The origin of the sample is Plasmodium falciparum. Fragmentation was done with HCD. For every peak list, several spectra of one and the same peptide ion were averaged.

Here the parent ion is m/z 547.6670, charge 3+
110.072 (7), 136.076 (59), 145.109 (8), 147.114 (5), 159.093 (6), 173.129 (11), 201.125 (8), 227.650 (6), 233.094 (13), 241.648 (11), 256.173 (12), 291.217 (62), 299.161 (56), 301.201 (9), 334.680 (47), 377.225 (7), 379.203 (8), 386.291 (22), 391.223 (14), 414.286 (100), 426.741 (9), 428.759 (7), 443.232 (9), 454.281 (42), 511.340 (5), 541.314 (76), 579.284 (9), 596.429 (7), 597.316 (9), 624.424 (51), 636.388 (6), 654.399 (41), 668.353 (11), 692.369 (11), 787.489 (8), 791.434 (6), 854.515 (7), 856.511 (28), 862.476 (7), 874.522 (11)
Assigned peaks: immonium Y (136.076), tag ion (145.109), int. SI-CO (173.129), int. SI (201.125), y1 (291.217), b2 (301.201), a3 (386.291), b3 (414.286), y2 (454.281), b4 (511.340), y3 (541.314), a5 (596.429), b5 (624.424), y4-H2O (636.388), y4 (654.399), b6 (787.489), y6 (854.515), b7-H2O (856.511), b7 (874.522)
Matches: {"(itraq4)-VGIPLYSILSYK(itraq4)": "99%"}
Modified residues: an iTRAQ 4-plex tag on the N-terminus and an iTRAQ 4-plex tag on K12 | Monoisotopic mass: 1639.9793 Da | Matched intensity: 68% | Residues whose order the peaks leave open: V1-G2